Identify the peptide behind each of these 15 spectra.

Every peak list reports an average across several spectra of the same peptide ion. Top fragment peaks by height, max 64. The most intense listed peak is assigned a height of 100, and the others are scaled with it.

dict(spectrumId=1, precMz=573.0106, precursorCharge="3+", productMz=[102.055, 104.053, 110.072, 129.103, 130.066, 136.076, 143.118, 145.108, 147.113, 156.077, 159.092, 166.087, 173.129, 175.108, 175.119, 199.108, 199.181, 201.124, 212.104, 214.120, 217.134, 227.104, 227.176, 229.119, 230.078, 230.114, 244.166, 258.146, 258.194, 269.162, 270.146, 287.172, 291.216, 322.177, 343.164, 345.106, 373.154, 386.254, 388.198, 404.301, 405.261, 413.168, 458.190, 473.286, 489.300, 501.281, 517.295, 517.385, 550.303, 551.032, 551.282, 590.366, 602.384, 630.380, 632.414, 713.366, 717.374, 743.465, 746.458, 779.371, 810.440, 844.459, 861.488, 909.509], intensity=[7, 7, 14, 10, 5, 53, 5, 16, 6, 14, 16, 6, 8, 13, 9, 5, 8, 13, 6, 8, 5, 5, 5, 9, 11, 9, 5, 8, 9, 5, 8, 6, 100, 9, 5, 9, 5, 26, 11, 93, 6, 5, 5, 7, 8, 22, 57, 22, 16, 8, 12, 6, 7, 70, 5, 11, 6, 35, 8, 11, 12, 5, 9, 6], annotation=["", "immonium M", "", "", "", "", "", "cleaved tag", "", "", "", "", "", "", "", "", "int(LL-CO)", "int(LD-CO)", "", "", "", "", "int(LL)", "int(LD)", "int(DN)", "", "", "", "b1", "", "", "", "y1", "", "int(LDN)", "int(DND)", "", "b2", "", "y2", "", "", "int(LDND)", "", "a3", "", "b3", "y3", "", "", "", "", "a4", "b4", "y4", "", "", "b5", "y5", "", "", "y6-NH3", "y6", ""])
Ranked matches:
1) (itraq4)-IQMLLLDNDILK(itraq4): 99%

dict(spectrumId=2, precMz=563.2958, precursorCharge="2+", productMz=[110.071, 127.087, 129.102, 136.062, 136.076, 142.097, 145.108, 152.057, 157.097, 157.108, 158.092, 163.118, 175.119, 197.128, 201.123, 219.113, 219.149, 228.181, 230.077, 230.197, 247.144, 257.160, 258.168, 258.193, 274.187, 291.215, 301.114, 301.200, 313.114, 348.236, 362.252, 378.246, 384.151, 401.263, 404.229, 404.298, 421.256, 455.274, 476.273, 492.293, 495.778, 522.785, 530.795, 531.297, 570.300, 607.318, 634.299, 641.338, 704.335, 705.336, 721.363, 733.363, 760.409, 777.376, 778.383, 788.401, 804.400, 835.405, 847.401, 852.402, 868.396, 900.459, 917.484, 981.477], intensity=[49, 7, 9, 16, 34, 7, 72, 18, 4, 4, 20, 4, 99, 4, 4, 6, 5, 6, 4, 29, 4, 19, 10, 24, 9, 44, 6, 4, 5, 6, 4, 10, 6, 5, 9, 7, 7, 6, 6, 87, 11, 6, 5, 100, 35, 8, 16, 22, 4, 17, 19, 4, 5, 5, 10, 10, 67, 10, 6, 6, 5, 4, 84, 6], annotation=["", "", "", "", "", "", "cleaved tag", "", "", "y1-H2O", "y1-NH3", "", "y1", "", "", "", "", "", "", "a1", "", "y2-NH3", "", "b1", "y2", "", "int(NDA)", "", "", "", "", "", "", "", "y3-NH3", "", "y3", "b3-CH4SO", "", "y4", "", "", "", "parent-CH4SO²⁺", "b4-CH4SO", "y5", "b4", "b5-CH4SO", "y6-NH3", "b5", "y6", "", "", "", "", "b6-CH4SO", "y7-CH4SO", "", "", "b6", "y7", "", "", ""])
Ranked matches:
1) (itraq4)-LM(ox)NDAFVR: 99%

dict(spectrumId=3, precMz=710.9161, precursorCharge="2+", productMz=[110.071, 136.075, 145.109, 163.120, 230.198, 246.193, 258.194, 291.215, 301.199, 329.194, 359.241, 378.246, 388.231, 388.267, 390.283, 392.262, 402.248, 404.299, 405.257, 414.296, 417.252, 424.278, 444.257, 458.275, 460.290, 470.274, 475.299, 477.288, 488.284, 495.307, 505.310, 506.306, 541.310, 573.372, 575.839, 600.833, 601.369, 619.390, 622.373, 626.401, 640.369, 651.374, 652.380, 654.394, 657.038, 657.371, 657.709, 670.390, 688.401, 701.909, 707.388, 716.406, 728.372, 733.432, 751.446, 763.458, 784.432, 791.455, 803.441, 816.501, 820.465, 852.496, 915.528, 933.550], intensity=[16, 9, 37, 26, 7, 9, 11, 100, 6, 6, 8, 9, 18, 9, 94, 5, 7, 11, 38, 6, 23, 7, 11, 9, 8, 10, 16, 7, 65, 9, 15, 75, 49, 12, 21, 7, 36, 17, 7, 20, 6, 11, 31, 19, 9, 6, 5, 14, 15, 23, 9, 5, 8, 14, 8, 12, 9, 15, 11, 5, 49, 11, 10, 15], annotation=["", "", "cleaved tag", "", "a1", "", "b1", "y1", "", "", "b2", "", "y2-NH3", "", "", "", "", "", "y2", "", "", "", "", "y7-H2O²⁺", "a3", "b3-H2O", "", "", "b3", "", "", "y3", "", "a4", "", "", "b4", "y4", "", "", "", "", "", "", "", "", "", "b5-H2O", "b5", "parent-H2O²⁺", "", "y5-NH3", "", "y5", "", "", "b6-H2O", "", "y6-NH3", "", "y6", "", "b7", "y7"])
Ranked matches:
1) (itraq4)-LTELSNITNK(itraq4): 99%

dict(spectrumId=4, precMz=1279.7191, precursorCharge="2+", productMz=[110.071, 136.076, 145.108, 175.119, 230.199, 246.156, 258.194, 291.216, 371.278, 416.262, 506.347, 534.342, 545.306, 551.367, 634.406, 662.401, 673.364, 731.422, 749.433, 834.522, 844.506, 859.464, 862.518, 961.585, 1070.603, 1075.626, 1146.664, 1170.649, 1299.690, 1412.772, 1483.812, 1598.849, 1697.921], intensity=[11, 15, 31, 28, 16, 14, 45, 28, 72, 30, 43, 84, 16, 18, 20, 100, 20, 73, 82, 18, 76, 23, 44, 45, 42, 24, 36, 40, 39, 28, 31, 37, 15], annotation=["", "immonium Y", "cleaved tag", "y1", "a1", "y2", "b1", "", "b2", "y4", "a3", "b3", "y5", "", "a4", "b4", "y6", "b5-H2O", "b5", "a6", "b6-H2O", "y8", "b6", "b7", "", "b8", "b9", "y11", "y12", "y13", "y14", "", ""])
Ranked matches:
1) (itraq4)-LLYQSLVNAIETPISVQEAVAR: 99%

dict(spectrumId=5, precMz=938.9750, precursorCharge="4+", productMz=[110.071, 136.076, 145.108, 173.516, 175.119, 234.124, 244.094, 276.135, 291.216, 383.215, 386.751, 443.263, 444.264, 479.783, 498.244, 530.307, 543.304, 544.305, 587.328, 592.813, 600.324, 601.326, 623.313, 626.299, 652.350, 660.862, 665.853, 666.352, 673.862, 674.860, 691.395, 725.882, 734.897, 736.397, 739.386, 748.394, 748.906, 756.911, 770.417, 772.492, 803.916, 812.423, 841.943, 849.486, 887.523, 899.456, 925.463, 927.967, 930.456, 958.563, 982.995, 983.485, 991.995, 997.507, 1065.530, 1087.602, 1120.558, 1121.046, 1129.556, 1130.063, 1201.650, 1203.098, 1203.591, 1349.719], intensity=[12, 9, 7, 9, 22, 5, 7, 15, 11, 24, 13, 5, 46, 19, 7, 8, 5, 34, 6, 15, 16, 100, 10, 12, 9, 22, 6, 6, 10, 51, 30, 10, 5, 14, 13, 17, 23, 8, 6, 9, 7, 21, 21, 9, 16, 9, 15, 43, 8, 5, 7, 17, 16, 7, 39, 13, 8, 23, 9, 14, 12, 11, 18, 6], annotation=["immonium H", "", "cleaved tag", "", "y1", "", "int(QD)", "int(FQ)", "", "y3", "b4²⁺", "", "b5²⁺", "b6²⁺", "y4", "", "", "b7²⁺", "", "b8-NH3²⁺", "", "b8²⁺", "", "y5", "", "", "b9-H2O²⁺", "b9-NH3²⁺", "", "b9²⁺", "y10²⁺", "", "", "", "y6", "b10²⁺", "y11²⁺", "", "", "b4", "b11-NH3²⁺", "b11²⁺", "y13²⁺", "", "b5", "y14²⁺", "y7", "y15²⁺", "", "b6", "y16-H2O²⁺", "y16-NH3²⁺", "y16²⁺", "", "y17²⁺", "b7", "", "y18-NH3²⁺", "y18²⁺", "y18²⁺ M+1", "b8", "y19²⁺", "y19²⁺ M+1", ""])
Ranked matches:
1) (itraq4)-K(itraq4)NLQDAENFFQFQGDADDLK(itraq4)AWLQDAHR: 99%

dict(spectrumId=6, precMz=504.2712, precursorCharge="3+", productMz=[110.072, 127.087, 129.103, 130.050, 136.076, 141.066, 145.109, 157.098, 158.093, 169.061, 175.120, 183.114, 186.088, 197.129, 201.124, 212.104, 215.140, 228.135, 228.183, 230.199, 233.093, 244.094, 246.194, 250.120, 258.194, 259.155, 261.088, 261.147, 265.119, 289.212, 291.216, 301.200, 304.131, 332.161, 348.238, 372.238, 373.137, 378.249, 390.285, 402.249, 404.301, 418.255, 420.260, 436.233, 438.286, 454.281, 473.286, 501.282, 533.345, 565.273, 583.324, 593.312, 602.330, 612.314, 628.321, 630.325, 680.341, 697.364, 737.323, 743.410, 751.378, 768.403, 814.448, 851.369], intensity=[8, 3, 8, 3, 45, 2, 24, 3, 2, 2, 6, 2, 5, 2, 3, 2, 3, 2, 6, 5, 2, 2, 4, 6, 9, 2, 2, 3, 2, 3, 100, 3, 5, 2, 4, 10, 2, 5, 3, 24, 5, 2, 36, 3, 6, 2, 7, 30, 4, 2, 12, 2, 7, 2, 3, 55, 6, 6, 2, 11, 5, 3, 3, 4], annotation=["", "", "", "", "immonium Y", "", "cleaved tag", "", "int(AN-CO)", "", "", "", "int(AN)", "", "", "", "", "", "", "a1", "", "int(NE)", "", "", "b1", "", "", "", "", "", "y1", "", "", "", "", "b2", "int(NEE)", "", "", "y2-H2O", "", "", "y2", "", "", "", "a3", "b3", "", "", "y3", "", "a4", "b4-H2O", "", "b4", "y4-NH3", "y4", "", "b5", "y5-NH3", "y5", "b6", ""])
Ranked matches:
1) (itraq4)-LNEEIANYEK(itraq4): 99%

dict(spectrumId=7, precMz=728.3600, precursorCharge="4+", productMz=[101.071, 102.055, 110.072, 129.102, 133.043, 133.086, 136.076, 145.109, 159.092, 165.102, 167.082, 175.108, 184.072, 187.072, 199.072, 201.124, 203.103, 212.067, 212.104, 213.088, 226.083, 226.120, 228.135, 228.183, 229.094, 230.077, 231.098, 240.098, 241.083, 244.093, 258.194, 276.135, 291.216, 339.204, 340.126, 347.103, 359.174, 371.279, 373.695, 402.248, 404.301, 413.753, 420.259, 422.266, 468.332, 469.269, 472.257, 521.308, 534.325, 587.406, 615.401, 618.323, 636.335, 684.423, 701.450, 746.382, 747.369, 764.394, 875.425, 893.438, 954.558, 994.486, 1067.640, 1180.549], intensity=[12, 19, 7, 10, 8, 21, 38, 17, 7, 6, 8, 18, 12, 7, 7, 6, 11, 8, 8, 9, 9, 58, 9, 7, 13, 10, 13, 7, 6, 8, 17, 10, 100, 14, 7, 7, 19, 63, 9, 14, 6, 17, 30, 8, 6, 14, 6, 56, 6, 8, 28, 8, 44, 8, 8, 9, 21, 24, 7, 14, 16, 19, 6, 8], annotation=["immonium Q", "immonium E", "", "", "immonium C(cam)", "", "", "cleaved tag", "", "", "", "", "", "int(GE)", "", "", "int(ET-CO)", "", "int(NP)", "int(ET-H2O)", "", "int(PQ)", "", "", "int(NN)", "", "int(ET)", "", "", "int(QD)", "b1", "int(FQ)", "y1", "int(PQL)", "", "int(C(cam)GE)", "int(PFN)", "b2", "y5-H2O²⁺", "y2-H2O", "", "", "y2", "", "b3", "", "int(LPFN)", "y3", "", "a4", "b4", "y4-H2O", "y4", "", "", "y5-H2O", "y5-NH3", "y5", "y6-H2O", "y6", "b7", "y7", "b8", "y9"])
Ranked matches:
1) (itraq4)-LLPFNPQLFQNNC(cam)GETEQDTEK(itraq4): 99%

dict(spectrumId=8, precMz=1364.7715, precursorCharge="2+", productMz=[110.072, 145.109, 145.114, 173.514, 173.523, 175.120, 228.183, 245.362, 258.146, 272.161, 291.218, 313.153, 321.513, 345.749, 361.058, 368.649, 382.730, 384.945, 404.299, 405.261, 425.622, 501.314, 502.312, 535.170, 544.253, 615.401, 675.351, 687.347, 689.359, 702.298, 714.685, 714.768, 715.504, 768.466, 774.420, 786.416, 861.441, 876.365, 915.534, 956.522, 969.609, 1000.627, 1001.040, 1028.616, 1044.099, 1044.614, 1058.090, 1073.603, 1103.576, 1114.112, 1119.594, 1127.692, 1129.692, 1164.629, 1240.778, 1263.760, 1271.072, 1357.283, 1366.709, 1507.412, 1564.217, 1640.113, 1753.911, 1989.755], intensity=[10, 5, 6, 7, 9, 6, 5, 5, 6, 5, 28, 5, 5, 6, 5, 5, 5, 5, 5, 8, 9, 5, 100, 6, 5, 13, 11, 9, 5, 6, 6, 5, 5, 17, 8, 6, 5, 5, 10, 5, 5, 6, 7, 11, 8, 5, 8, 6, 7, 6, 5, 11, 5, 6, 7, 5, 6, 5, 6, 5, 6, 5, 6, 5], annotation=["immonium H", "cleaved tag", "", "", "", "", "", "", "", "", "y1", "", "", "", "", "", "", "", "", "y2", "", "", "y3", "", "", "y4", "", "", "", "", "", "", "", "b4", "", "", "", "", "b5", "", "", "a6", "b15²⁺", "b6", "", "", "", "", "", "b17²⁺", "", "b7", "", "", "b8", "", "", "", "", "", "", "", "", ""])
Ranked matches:
1) (itraq4)-K(itraq4)VHDFLVLTSQSNENLLPNK(itraq4): 99%
Protein: High molecular weight rhoptry protein 2 (RhopH2, C0H571); Residues: 169-188

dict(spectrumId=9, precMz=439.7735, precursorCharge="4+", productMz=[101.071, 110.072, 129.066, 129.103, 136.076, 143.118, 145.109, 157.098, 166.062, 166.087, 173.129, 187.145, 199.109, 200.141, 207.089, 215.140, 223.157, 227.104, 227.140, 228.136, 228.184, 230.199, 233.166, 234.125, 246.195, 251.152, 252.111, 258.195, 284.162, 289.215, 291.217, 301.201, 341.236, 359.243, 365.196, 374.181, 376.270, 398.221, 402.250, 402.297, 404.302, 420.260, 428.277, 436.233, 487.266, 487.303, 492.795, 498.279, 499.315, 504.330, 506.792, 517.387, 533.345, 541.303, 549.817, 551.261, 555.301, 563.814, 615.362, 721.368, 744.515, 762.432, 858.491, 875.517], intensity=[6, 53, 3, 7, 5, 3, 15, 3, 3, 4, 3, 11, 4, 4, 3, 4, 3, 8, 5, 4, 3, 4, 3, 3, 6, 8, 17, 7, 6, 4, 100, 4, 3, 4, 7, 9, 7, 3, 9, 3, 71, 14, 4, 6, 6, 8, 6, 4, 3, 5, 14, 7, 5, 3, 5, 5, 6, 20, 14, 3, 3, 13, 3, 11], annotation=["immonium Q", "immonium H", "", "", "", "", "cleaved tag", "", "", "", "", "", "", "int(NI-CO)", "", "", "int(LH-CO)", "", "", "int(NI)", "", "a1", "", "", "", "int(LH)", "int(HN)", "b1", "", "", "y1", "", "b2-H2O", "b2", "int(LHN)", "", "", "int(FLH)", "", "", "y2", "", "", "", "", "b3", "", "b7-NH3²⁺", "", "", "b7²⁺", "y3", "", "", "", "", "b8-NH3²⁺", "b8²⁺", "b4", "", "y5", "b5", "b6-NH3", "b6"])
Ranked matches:
1) (itraq4)-ITQQFLHNIIIK(itraq4): 99%

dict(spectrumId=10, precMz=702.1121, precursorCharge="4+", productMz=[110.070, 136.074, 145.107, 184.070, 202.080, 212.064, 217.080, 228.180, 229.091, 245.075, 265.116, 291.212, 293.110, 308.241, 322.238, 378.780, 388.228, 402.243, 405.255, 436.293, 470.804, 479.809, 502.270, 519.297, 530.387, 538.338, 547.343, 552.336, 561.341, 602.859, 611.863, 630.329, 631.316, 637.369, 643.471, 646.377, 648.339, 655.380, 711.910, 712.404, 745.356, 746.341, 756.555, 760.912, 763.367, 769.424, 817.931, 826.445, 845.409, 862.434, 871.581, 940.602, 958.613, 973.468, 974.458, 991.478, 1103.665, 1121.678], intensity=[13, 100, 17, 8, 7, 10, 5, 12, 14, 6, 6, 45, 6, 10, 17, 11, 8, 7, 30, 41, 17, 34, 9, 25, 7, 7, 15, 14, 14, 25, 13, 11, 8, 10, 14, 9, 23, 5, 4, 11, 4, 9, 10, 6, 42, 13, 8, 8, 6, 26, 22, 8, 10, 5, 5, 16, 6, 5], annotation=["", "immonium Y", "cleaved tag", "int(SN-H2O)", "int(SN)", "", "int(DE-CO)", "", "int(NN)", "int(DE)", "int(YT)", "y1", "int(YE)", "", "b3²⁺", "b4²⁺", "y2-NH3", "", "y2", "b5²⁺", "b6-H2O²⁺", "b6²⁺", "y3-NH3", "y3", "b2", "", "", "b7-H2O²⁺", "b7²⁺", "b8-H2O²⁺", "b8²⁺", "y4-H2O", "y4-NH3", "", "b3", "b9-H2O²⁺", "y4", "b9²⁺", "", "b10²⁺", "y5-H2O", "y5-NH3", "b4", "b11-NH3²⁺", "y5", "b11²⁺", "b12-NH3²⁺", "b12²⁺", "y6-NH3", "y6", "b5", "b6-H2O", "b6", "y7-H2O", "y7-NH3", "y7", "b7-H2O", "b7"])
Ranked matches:
1) (itraq4)-K(itraq4)LLLDSYTSNNNYEVDENNK(itraq4): 99%

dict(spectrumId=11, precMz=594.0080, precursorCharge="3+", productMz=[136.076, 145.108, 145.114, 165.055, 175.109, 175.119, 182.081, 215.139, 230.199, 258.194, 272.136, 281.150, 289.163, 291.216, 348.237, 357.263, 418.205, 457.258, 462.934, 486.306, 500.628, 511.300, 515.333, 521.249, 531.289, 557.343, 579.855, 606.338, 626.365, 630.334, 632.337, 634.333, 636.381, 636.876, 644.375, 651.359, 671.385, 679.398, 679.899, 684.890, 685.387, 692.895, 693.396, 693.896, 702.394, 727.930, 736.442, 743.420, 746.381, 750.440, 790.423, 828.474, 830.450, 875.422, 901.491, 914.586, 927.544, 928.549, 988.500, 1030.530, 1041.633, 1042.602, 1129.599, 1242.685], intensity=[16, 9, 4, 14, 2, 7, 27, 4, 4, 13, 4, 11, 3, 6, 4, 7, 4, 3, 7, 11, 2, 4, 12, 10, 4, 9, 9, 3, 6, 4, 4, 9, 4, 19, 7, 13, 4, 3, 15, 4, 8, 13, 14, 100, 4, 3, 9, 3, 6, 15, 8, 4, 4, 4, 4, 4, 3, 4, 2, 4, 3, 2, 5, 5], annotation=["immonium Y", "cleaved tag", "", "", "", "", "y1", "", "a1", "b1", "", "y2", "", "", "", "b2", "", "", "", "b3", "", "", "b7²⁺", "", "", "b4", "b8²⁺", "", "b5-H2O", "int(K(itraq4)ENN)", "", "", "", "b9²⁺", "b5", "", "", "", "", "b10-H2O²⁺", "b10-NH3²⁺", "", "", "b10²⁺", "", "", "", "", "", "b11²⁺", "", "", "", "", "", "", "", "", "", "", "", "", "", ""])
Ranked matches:
1) (itraq4)-LVEASLK(itraq4)ENNIVY: 99%

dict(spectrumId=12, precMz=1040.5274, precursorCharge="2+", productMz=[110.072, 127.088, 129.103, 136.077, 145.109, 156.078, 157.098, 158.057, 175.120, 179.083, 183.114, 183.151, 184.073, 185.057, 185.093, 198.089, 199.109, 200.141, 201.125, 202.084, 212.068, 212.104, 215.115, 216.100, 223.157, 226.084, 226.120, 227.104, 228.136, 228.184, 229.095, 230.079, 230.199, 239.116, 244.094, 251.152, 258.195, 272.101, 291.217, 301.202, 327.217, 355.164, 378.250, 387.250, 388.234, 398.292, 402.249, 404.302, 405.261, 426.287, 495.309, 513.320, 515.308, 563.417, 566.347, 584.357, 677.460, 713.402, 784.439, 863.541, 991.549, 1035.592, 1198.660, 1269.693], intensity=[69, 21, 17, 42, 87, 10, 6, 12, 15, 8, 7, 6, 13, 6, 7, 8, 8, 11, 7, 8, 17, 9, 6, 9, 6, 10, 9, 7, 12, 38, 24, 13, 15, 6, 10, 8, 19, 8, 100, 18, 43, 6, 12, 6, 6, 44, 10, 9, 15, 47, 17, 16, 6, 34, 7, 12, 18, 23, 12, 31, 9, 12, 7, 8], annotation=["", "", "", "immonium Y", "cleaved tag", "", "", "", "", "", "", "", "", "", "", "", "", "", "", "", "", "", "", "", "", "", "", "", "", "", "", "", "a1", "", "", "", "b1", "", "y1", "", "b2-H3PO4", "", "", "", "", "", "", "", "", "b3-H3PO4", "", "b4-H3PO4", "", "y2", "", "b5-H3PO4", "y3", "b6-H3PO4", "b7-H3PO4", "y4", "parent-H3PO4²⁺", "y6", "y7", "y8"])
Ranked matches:
1) (itraq4)-LS(ph)VSAEAYGDWNK(itraq4)K(itraq4): 98%

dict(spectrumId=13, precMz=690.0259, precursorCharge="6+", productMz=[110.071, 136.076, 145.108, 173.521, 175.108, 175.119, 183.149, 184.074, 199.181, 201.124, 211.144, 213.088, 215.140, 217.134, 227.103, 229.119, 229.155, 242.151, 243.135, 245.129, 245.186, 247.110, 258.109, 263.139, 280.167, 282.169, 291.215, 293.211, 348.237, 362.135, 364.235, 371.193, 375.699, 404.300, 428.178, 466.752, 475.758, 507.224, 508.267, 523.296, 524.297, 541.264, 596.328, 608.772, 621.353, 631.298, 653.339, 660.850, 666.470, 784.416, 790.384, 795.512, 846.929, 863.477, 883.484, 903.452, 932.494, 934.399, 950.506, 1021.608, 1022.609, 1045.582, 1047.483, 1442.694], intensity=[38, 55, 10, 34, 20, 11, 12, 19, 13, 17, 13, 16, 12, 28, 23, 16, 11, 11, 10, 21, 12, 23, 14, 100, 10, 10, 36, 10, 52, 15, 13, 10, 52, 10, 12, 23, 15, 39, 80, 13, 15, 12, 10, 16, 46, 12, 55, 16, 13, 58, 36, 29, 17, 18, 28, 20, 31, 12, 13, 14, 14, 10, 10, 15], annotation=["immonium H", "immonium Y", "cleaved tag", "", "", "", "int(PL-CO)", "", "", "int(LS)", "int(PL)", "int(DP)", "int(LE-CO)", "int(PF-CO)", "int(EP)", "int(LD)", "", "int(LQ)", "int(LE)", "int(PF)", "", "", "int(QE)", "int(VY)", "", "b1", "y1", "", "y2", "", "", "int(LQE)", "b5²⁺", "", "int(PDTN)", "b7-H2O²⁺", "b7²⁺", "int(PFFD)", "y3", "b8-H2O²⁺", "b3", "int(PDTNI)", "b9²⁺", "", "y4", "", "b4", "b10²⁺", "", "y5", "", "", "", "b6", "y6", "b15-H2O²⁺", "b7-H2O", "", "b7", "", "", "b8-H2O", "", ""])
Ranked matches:
1) (itraq4)-HLEEPLSLQELDTSSGVLLPFFDPDTNIVYLC(cam)GK(itraq4): 90%

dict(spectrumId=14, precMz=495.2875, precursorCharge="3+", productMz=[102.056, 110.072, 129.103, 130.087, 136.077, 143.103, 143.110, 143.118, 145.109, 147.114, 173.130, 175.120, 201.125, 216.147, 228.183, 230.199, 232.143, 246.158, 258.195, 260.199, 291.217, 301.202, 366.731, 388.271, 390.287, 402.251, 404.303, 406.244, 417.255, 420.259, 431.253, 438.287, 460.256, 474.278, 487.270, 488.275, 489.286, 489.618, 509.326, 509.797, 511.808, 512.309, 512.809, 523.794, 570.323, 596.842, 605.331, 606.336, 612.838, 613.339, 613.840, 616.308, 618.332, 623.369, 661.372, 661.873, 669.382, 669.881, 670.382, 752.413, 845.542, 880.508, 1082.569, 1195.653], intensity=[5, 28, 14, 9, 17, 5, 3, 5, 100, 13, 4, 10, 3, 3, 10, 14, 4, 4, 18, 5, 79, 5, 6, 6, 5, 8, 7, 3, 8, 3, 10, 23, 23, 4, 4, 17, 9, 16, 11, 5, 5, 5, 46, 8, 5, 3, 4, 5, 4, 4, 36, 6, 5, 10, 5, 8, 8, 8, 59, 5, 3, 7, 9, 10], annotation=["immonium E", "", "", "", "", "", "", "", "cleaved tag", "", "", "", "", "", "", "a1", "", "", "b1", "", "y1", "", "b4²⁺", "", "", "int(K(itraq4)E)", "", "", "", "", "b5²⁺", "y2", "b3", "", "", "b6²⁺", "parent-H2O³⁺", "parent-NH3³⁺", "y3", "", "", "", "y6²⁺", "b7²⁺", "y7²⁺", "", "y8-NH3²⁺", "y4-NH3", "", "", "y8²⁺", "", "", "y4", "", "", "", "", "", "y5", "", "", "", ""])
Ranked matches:
1) (itraq4)-ISDK(itraq4)ENAFK(itraq4): 99%

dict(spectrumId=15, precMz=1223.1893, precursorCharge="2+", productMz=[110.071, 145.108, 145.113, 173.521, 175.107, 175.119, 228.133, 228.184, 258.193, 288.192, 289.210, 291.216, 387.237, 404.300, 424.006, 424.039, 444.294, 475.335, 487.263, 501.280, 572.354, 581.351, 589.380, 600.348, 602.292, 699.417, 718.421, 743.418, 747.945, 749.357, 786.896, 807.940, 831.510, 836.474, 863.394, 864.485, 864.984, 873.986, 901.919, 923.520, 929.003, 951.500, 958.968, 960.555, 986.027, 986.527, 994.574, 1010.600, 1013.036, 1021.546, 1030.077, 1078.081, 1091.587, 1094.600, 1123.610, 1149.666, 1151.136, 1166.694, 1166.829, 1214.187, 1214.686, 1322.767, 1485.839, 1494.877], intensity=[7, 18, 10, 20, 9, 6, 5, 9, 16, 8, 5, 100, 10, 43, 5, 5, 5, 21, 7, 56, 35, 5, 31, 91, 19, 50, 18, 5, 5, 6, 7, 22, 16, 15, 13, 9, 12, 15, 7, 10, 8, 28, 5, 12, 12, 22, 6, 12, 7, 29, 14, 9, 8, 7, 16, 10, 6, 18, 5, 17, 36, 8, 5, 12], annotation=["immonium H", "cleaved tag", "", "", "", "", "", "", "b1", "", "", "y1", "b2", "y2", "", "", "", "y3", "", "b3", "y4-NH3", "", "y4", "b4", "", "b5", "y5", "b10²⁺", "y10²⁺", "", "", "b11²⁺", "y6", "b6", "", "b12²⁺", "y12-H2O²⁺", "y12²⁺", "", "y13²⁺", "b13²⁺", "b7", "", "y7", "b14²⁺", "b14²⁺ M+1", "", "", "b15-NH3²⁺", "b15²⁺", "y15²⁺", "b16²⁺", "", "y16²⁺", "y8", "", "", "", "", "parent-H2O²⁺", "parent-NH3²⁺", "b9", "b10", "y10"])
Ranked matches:
1) (itraq4)-IENVVHDK(itraq4)VYEIENAIK(itraq4): 99%

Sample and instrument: The sample analysed here came from Plasmodium falciparum. The method of fragmentation was HCD.